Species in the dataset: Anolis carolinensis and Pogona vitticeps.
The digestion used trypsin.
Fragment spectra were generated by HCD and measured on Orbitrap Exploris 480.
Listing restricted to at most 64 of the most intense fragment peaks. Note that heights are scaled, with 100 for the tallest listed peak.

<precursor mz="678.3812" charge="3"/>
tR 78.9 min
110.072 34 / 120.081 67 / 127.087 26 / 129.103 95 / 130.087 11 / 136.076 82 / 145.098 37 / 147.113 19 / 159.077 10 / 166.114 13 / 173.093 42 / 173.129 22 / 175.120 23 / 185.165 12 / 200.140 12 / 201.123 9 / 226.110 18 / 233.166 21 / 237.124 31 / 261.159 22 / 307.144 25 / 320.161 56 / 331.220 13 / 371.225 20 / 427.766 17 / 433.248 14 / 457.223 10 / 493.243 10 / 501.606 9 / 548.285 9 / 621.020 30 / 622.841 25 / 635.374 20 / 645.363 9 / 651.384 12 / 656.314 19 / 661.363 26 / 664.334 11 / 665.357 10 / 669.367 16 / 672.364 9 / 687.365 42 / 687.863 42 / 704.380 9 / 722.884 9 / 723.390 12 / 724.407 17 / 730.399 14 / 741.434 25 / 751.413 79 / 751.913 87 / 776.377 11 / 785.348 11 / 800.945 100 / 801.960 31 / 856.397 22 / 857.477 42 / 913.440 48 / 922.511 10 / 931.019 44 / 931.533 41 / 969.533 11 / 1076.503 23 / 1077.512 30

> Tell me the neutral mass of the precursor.
2032.122 Da = 3 × (m/z − 1.00728).

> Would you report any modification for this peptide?
None.

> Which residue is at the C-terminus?
Residue: arginine (R).

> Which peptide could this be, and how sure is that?
TAFIVKEFNELPAIERR (confidence 0.99)

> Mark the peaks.
Imm-F = 120.081, a2 = 145.098, y2^2 = 166.114, b2 = 173.093, y1 = 175.120, b3 = 320.161, y2 = 331.220, y6^2 = 371.225, y7^2 = 427.766, b4 = 433.248, y15^3 = 621.020, y10^2 = 622.841, y11^2 = 687.365, y11^2 isotope = 687.863, y6-17 = 724.407, y6 = 741.434, y12^2 = 751.413, y12^2 isotope = 751.913, y13^2 = 800.945, y15-17^2 = 922.511, y15^2 = 931.019
Probable second peptide in the scan: NLDRAVEDYVAEYSVC(cam)K/3 at m/z 677.66, with y1 = 147.113, y2 = 307.144, y4 = 493.243, y5 = 656.314, b6 = 669.367, y6 = 785.348, b8 = 913.440, b9 = 1076.503